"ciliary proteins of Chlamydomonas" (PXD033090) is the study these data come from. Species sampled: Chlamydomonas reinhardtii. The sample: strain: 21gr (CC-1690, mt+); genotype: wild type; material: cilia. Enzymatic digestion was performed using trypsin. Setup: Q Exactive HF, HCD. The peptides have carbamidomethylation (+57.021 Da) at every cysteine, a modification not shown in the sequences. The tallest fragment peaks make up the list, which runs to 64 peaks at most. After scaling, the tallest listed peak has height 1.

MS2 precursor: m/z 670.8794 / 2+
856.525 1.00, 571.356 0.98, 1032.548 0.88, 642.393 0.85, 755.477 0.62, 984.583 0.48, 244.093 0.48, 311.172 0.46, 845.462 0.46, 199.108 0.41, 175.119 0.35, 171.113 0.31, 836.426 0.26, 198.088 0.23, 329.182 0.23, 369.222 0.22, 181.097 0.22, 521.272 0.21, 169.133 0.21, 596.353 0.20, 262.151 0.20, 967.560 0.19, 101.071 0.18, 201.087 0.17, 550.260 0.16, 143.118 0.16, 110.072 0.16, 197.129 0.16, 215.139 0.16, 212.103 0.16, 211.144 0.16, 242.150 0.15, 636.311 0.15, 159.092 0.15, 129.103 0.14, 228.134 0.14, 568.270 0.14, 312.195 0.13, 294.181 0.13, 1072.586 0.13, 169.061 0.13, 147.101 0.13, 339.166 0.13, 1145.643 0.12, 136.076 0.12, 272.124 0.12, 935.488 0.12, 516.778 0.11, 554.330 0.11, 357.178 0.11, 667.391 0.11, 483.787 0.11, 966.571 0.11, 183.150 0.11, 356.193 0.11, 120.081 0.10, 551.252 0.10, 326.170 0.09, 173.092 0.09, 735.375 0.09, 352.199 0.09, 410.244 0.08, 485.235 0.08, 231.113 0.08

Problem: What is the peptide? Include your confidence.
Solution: EGGLQTLAPLVSR 0.99

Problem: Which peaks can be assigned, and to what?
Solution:
101.07 imm. Q
143.12 internal GL-CO
169.06 b2-H2O
171.11 internal GL
175.12 y1
183.15 internal PL-CO
197.13 internal TL-H2O
211.14 internal PL
215.14 internal TL
228.13 internal GGL
242.15 internal LQ
244.09 b3
262.15 y2
329.18 a4
339.17 b4-H2O
356.19 internal GGLQ
357.18 b4
483.79 y9-H2O²⁺
485.24 b5
554.33 y5-NH3
568.27 b6-H2O
571.36 y5
642.39 y6
755.48 y7
856.53 y8
966.57 y9-H2O
967.56 y9-NH3
984.58 y9

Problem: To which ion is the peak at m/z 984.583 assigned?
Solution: That's y9 at m/z 984.583, in other words the last 9 residues (QTLAPLVSR), charge 1+.